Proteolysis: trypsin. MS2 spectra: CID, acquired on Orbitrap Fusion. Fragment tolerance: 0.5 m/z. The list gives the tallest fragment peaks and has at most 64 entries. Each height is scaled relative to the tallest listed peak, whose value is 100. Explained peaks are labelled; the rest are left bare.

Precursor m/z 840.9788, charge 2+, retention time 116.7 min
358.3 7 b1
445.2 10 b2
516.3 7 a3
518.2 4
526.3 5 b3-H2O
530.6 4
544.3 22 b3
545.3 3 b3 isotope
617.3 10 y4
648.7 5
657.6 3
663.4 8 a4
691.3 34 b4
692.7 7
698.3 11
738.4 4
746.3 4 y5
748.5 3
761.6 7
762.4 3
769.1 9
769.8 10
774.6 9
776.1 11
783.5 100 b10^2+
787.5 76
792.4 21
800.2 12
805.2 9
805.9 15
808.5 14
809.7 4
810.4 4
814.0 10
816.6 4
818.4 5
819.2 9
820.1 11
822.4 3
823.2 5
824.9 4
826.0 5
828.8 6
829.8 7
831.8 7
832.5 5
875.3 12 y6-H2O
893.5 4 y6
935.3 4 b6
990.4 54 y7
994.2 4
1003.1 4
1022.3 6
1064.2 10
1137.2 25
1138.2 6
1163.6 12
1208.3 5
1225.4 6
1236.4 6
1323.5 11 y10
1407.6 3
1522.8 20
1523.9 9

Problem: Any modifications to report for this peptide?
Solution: Yes, namely a TMT 6/10/11-plex tag on the N-terminus and a TMT 6/10/11-plex tag on K10.

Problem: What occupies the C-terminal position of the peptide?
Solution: P = proline.

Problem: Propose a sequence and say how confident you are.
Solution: (tmt)-QSVFPFESGK(tmt)P (prob. 90%)

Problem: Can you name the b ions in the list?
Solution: b1, b2, b3, b4, b6 and b10.

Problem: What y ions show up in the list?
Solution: y4, y5, y6, y7 and y10.

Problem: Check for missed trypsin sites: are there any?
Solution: Missed sites: 0.